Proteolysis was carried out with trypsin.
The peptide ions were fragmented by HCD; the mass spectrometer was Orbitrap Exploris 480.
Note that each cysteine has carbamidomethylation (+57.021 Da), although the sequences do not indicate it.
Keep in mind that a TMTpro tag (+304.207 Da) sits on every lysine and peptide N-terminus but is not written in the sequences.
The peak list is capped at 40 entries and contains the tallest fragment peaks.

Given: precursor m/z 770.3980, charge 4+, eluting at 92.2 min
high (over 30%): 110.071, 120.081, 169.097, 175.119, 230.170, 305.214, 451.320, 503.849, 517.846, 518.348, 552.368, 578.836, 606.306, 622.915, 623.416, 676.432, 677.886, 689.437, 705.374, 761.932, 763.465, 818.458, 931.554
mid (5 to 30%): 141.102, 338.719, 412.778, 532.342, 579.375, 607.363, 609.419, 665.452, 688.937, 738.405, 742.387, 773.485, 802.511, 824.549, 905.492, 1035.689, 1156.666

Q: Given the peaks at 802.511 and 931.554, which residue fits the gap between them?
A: Gap: 129.043 | Match: glutamate (E) | Residue mass: 129.043

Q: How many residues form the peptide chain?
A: It contains 22 residues.

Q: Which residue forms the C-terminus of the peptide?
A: Lysine, K.

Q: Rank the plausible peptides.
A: EGDVLSNCEFTPAPTPQEHLTK, 0.99

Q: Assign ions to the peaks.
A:
y1: 451.320
y2: 552.368
y3: 665.452
y4: 802.511
y5: 931.554
y7: 1156.666
y7^2: 578.836
y9^2: 677.886
y11^2: 761.932
b3: 606.306
b4: 705.374
b5: 818.458
b6: 905.492
internal PA-CO: 141.102
internal PA: 169.097
immonium H: 110.071
immonium F: 120.081
tag ion: 305.214

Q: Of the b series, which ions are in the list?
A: b3, b4, b5 and b6.